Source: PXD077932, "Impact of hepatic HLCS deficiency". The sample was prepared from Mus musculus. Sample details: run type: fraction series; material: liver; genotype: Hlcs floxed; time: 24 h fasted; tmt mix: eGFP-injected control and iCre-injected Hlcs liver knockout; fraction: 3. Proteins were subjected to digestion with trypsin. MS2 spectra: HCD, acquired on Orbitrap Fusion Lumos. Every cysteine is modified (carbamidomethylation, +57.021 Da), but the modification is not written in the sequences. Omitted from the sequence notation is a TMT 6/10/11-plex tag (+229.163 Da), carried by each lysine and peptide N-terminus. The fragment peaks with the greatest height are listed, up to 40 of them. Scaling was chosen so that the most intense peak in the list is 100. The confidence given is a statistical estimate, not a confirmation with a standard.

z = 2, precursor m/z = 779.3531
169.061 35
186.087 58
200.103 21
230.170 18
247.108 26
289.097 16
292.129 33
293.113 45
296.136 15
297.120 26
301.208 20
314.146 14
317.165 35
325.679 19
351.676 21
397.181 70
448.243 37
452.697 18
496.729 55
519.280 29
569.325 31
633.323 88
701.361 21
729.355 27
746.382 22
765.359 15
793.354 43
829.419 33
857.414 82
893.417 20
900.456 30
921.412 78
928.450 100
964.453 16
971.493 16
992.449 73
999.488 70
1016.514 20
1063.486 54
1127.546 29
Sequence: AM[+15.9949]ANCQAAQGQY
Match probability: 99%
Next best: none in contention
Theoretical neutral mass: 1556.6915 Da
Explained intensity: 62%
Backbone bonds with an ion: 8 of 11
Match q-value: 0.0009
Neutral mass: 1556.692 Da
Termini: one end was not made by the enzyme
Annotated peaks: {"765.359": "y7", "301.208": "b1", "448.243": "b2", "519.280": "b3", "633.323": "b4", "793.354": "b5", "921.412": "b6", "992.449": "b7", "1063.486": "b8", "292.129": "y2-H2O", "293.113": "y2-NH3", "569.325": "b4-CH4SO", "729.355": "b5-CH4SO", "857.414": "b6-CH4SO", "928.450": "b7-CH4SO", "999.488": "b8-CH4SO", "1127.546": "b9-CH4SO", "893.417": "a6", "964.453": "a7", "314.146": "int QGQ", "230.170": "tag ion"}